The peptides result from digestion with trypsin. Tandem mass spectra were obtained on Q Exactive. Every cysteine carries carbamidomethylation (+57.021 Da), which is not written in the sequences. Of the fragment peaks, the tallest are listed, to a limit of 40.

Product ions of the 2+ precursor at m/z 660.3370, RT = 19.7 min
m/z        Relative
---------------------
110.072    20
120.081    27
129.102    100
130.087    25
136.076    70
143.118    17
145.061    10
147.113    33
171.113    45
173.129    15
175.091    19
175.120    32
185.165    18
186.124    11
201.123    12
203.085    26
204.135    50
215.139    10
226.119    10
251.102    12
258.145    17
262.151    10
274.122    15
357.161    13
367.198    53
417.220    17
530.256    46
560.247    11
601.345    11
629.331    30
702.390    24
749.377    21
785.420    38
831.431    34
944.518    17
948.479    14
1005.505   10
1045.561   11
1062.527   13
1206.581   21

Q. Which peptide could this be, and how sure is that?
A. IGSGGYGVVYYGK
Match probability: 0.99

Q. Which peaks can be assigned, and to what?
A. 147.113: y1+, 204.135: y2+, 367.198: y3+, 629.331: y5+, 785.420: y7+, 948.479: y8+, 1005.505: y9+, 1062.527: y10+, 1206.581: y12+, 171.113: b2+, 258.145: b3+, 129.102: y1-H2O+, 130.087: y1-NH3+, 186.124: y2-H2O+, 143.118: a2+, 145.061: int(GS), 136.076: imm. Y

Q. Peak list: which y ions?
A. y1, y2, y3, y5, y7, y8, y9, y10 and y12.